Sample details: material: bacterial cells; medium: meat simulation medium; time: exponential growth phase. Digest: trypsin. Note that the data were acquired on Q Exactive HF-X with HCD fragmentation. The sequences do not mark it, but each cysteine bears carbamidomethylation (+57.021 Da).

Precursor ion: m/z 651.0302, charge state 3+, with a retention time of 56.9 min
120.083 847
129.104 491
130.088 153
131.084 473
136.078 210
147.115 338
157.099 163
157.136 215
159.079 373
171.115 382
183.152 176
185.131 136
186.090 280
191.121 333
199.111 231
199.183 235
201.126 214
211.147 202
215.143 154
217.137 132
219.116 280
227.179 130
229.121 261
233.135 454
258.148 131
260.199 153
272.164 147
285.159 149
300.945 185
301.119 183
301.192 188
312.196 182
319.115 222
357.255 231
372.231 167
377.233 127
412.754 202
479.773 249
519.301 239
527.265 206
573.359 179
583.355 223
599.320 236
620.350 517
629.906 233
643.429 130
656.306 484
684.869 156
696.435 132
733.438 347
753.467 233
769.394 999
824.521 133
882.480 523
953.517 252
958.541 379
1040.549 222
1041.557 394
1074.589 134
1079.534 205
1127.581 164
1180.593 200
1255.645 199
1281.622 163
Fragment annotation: 147.115 y1, 527.265 y4, 656.306 y5, 769.394 y6, 882.480 y7, 953.517 y8, 1040.549 y9, 1127.581 y10, 1255.645 y12, 684.869 y13 2+, 199.111 b2, 312.196 b3, 583.355 b6, 696.435 b7, 753.467 b8, 129.104 y1-H2O, 130.088 y1-NH3, 258.148 y2-H2O, 171.115 a2, 272.164 int LTG
Candidate: TPLTGILGASSAIIENHEK
Conf.: near certain, 99%
Precursor mass error: +13.6 ppm
Bond coverage: 13 of 18
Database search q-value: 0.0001
Source protein: histidine kinase (kdpD, A0A1D2KNF9)
Protein positions: 682-700
Precursor neutral mass: 1950.069 Da
Order not shown by the fragments: T1-P2, T4-I6, N16-E18